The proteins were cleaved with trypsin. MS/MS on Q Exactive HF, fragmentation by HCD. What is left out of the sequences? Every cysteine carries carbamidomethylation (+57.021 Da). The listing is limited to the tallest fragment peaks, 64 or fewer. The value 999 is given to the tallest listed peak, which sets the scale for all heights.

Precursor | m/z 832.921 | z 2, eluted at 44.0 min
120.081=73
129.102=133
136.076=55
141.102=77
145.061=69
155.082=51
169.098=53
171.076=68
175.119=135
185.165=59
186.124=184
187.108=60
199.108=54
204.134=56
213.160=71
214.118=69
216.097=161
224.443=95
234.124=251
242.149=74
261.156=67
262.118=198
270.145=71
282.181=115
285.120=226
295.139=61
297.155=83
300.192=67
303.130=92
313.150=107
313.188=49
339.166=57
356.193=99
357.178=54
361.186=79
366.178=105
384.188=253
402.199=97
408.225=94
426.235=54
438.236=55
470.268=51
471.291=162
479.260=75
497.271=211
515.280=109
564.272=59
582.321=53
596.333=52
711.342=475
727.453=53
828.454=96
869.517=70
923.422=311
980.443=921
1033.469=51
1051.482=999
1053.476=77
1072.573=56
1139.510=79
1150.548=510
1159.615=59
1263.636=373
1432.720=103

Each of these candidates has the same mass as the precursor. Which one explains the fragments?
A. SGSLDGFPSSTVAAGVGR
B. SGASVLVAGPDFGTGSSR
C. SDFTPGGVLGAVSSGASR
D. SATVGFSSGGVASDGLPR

SGASVLVAGPDFGTGSSR, candidate B.

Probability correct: 99%
Fragment ions:
y11	1051.482
y10	980.443
y12	1150.548
y7	711.342
y13	1263.636
y9	923.422
b5-H2O	384.188
b4-H2O	285.120
b6-H2O	497.271
b3	216.097
y1	175.119
internal SVL-H2O	282.181
b6	515.280
b5	402.199
b4	303.130
Imm-F	120.081
internal VL	213.160
b2	145.061
internal SVL	300.192
internal SV	187.108
internal VL-CO	185.165
y6	564.272
internal SV-H2O	169.098
internal GP	155.082
y11-H2O	1033.469